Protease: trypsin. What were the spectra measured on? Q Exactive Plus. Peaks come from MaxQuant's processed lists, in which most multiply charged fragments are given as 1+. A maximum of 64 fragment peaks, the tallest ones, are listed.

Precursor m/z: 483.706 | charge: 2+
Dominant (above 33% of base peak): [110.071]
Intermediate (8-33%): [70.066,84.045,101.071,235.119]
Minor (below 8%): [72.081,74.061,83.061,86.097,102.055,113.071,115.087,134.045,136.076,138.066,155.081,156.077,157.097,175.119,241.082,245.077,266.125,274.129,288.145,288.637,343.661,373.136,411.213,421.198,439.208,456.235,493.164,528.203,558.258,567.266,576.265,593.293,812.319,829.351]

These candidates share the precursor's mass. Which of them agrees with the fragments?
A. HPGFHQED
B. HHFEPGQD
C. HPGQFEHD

A, i.e. HPGFHQED. b and y ions with a match: 7 for A, 2 for B and 4 for C.

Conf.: 98%
Marked peaks: 70.066 [P immonium] | 84.045 [E-H2O immonium] | 101.071 [Q immonium] | 102.055 [E immonium] | 110.071 [H immonium] | 134.045 [y1] | 155.081 [PG internal] | 235.119 [b2] | 245.077 [y2-H2O] | 266.125 [HQ internal] | 274.129 [b3-H2O] | 288.637 [b5²⁺] | 343.661 [b6-H2O²⁺] | 373.136 [y3-H2O] | 411.213 [a4] | 421.198 [b4-H2O] | 439.208 [b4] | 528.203 [y4] | 558.258 [b5-H2O] | 567.266 [PGFHQ internal] | 576.265 [b5] | 812.319 [y7-NH3] | 829.351 [y7]